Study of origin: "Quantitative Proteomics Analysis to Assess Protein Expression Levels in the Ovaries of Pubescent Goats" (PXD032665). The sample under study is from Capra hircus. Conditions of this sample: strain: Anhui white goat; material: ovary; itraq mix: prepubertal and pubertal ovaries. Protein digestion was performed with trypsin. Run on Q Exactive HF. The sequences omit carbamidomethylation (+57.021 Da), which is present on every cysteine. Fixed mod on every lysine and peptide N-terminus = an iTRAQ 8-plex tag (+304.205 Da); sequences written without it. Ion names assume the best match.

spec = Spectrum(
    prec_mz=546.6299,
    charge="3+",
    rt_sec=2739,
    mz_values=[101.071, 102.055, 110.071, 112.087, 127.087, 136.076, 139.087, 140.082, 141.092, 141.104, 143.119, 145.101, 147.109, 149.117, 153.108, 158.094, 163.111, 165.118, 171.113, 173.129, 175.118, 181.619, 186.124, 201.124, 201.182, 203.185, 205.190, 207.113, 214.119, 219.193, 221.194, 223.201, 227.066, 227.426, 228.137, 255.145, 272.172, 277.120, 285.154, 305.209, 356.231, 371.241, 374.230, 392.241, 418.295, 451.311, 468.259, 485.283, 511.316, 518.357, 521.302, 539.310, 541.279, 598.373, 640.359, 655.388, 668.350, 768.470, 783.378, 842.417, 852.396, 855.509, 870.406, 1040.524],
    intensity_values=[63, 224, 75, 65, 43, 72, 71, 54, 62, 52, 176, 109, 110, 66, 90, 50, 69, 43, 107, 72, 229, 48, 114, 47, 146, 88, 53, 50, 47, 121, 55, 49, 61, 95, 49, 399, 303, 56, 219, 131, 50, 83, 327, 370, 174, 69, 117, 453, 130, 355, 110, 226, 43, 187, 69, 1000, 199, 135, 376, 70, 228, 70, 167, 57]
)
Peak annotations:
175.12,y1 +R
272.17,y2 +P
371.24,y3 +V
186.12,y3++
485.28,y4 +N
598.37,y5 +I
655.39,y6 +G
768.47,y7 +L
855.51,y8 +S
392.24,b1 +S
539.31,b2 +F
668.35,b3 +E
783.38,b4 +N[Deamidated]
870.41,b5 +S
1040.52,b7 +LG
158.09,y1-NH3
255.15,y2-NH3
468.26,y4-NH3
541.28,y10-H2O++
521.30,b2-H2O
852.40,b5-H2O
511.32,a2
640.36,a3
842.42,a5
143.12,int. LG-CO
171.11,int. LG
173.13,int. SL-CO
201.12,int. SL
214.12,int. NV
277.12,int. FE
285.15,int. GIN
102.06,immonium E
112.09,immonium R-NH3
Assignment: SFEN[Deamidated]SLGINVPR, 99%
Mods: deamidation on N4; Formula: C65[13C]7H116N19[15N]O23; Monoisotopic mass: 1636.8727 Da; Precursor error: -3.0 ppm; Bond coverage: 11 of 11; Taxon: Capra hircus; Residues whose order the peaks leave open: none